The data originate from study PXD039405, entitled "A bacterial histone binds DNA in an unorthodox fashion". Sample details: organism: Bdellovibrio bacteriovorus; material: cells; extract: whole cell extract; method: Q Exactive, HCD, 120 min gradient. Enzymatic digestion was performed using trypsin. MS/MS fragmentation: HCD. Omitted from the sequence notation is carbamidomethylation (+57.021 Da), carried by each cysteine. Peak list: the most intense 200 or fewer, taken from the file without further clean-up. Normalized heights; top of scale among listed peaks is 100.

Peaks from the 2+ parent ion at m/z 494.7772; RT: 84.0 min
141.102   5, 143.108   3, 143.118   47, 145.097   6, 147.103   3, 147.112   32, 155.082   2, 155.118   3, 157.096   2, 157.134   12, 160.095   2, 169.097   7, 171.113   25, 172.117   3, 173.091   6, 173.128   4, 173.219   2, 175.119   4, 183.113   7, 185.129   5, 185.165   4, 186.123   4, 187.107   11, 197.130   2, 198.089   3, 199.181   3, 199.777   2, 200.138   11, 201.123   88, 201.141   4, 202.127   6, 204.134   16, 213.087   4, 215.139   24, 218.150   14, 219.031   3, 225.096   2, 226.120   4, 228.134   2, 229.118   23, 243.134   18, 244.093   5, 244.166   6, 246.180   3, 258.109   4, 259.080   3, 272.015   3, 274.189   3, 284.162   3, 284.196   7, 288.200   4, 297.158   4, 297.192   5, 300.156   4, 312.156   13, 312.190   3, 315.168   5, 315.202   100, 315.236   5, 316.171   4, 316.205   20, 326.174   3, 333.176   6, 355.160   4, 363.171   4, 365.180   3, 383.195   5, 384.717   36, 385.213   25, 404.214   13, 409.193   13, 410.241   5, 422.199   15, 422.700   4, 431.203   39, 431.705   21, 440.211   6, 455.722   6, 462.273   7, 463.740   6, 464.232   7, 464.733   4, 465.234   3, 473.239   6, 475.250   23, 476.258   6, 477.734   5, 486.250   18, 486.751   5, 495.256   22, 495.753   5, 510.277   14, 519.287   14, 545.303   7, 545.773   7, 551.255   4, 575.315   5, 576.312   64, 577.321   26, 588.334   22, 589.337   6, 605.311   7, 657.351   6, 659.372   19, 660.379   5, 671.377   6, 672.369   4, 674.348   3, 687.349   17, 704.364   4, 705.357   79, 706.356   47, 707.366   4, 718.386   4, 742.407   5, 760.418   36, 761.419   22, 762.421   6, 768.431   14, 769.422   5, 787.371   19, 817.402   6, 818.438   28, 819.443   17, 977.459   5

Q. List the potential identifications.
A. GLIEGGFPAK - firm, 99%

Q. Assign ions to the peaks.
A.
ion	m/z
y3	315.202
y2-NH3	201.123
y7	705.357
y6	576.312
y7 13C	706.356
a2	143.118
y1	147.112
y8	818.438
y6 13C	577.321
b2	171.113
IE-CO internal	215.139
y3 13C	316.205
IE internal	243.134
y8 13C	819.443
y7-H2O	687.349
y2	218.150
y5	519.287
y2-H2O	200.138
y4	462.273
b3	284.196
PA internal	169.097
y2-NH3 13C	202.127
PA-CO internal	141.102
y3-H2O	297.192
EGG internal	244.093
y7 13C2	707.366
IEG internal	300.156
y2-H2O 13C	201.141
b7	674.348
b2 13C	172.117

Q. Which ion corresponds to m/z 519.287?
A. That peak, m/z 519.287, is y5: the last 5 residues (GFPAK), charge 1+.

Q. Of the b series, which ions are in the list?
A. b2, b3 and b7.

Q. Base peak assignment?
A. The annotation at m/z 315.202 is y3, which stands for the last 3 residues (PAK), charge 1+.

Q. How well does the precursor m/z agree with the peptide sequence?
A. The calculated m/z is 494.7767, so the error is +0.9 ppm.